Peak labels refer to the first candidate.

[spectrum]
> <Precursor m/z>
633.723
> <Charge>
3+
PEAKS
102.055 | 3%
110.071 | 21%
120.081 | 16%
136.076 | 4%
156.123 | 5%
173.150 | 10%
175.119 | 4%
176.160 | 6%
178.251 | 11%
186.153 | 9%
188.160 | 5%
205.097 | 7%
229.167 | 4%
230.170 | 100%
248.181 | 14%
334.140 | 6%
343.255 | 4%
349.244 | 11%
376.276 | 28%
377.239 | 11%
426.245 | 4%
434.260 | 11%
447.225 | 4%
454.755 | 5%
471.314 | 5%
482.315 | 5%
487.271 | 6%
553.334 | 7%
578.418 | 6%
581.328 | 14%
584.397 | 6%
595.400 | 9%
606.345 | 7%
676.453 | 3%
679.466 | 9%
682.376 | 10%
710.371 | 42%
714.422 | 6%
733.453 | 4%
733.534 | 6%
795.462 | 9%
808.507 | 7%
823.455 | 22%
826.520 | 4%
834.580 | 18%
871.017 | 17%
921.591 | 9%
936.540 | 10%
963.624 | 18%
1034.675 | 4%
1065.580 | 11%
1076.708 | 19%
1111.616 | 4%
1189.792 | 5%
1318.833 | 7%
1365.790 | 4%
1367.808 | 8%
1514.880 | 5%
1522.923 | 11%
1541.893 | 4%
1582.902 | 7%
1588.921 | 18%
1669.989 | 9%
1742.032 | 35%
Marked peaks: 376.276 y(1); 733.534 y(2); 834.580 y(3); 963.624 y(4); 482.315 y(4)(2+); 1076.708 y(5); 1189.792 y(6); 595.400 y(6)(2+); 1318.833 y(7); 733.453 y(8)(2+); 1522.923 y(9); 377.239 b(1); 434.260 b(2); 581.328 b(3); 710.371 b(4); 823.455 b(5); 936.540 b(6); 1065.580 b(7); 349.244 a(1); 553.334 a(3); 682.376 a(4); 795.462 a(5); 334.140 internal-GFE; 447.225 internal-GFEI; 102.055 Imm-E; 120.081 Imm-F; 230.170 whole tag
Best hit: [+229.1629]-FGFEIIETK[+229.1629]K[+229.1629] (very high, 99%)
Modified residues: a TMT 6/10/11-plex tag on the N-terminus, a TMT 6/10/11-plex tag on K9 and a TMT 6/10/11-plex tag on K10; Calculated mass: 1898.1486 Da; Bonds covered: 9 of 9; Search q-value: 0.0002; Protein match: N-alpha-acetyltransferase 50 (NAA50, Q9GZZ1); Organism: Homo sapiens; Stretches of unproven order: none

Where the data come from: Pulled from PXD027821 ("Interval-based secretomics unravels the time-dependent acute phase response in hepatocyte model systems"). The sample originates from Homo sapiens. For digestion, trypsin was used. Acquisition was done on Q Exactive.